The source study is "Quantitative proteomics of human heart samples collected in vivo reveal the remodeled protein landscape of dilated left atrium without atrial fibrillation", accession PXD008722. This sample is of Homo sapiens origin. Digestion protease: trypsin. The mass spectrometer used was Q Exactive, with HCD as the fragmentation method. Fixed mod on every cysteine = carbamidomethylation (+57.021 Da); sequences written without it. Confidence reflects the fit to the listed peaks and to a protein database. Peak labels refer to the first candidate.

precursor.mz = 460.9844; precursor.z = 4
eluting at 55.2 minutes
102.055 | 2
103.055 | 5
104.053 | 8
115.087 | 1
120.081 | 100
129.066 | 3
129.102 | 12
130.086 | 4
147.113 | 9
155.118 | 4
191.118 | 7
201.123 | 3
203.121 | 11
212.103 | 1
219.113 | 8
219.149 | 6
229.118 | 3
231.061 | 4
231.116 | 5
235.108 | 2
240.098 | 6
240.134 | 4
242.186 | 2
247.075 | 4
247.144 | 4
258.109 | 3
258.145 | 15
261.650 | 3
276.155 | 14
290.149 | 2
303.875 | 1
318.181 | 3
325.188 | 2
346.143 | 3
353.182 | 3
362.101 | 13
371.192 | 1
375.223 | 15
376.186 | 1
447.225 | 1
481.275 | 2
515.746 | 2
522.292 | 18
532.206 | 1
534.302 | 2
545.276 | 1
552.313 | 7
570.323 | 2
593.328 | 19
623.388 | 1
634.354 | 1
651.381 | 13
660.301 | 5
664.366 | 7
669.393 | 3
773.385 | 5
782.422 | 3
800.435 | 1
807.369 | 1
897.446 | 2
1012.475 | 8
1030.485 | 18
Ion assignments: y1 +K at 147.113 | y2 +E at 276.155 | y3 +V at 375.223 | y4 +F at 522.292 | y4^2+ at 261.650 | y5 +A at 593.328 | y6 +A at 664.366 | b2 +EQ at 258.109 | b3 +L at 371.192 | b5 +KA at 570.323 | b6 +V at 669.393 | b7 +M at 800.435 | b9 +DD at 1030.485 | b9^2+ at 515.746 | y1-18 at 129.102 | y1-17 at 130.086 | y2-18 at 258.145 | b2-18 at 240.098 | b3-18 at 353.182 | b4-18 at 481.275 | b5-18 at 552.313 | b6-18 at 651.381 | b7-18 at 782.422 | b8-18 at 897.446 | b9-18 at 1012.475 | a1 at 102.055 | int. FA-28 at 191.118 | int. VE-28 at 201.123 | int. VM-28 at 203.121 | int. FA at 219.113 | int. FV-28 at 219.149 | int. VE at 229.118 | int. DD at 231.061 | int. VM at 231.116 | int. LK at 242.186 | int. MD at 247.075 | int. FV at 247.144 | int. FAA at 290.149 | int. AFV at 318.181 | int. VMD at 346.143 | int. MDD at 362.101 | int. FVE at 376.186 | int. AFVE at 447.225 | Imm-M at 104.053 | Imm-F at 120.081
ID: EQLKAVMDDFAAFVEK
Match confidence: 99%
Runners-up: nothing close
Mods: none; Precursor mass error: +0.4 ppm; Intensity explained: 90%; Cleavages seen: 12 of 15; Source protein: Albumin (ALB, P02768); Protein positions: 566-581; Species: Homo sapiens; Measured neutral mass: 1839.908 Da; Residues whose order the peaks leave open: E1-Q2, K4-A5